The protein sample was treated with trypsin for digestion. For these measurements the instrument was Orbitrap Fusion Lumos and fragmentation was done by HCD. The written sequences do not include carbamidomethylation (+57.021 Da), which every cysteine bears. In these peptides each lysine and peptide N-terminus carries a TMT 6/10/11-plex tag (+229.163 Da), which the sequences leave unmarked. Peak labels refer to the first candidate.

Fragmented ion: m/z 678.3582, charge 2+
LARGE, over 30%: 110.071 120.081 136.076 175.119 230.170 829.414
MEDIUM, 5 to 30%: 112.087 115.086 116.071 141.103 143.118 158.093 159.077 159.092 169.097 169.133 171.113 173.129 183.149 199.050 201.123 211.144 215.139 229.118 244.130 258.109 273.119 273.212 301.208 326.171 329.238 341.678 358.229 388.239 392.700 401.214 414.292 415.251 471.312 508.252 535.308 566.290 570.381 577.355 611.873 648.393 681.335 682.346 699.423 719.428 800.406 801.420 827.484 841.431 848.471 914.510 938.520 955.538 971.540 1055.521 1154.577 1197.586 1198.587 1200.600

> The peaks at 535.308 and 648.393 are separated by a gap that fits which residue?
The residue matching the gap of 113.085 is leucine or isoleucine (L/I), residue mass 113.084.

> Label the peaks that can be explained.
- 175.119: y1 +R
- 508.252: y4 +FAD
- 1055.521: y9
- 301.208: b1 +A
- 388.239: b2 +S
- 535.308: b3 +F
- 648.393: b4 +L
- 719.428: b5 +A
- 848.471: b6 +E
- 158.093: y1-NH3
- 273.119: y2-NH3
- 273.212: a1
- 112.087: imm. R-NH3
- 120.081: imm. F
- 230.170: tag ion

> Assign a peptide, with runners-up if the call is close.
ASFLAEFADR, 90%